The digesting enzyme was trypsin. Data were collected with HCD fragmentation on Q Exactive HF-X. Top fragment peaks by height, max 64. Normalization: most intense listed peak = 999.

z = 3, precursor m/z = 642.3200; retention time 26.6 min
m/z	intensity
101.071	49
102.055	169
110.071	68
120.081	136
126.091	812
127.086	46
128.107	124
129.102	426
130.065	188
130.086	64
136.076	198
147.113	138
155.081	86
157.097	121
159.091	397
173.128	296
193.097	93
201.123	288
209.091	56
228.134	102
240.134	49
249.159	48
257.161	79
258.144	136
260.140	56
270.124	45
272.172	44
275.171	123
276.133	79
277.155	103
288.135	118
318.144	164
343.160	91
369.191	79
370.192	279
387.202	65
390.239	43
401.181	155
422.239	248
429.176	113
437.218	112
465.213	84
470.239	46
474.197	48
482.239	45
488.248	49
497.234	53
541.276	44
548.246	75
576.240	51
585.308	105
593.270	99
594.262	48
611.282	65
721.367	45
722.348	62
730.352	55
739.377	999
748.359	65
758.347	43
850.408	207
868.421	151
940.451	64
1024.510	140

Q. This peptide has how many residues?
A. It contains 17 residues.

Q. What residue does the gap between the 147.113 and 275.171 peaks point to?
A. Gap of 128.058 observed, consistent with residue mass 128.059 for glutamine (Q).

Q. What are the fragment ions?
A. 147.113 y1 +K, 275.171 y2 +Q, 422.239 y3 +F, 585.308 y4 +Y, 739.377 y6 +PG, 370.192 y6 2+, 868.421 y7 +E, 1024.510 y9 +GV, 201.123 b2 +VT, 387.202 b3 +W, 488.248 b4 +T, 129.102 y1-H2O, 130.086 y1-NH3, 257.161 y2-H2O, 258.144 y2-NH3, 722.348 y6-NH3, 850.408 y7-H2O, 369.191 b3-H2O, 470.239 b4-H2O, 541.276 b5-H2O, 940.451 b9-H2O, 173.128 a2, 127.086 internal PG-CO, 155.081 internal PG, 157.097 internal GV, 228.134 internal GK(+42.01), 260.140 internal TW-CO, 270.124 internal TW-H2O, 276.133 internal FQ, 288.135 internal TW, 318.144 internal PGY, 343.160 internal DGK(+42.01), 465.213 internal PGYF, 474.197 internal WTAD, 593.270 internal PGYFQ, 101.071 imm(Q), 102.055 imm(E), 120.081 imm(F), 126.091 imm(K(ac)-NH3), 136.076 imm(Y), 159.091 imm(W)

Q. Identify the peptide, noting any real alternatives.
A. VTWTADGK(+42.01)GVEPGYFQK (0.99)

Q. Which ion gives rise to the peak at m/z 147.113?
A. m/z 147.113 is assigned as y1, that is, the last residue (K), charge 1+.

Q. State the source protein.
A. Conserved hypothetical membrane protein (SCO3967, Q93J39), residues 108 to 124.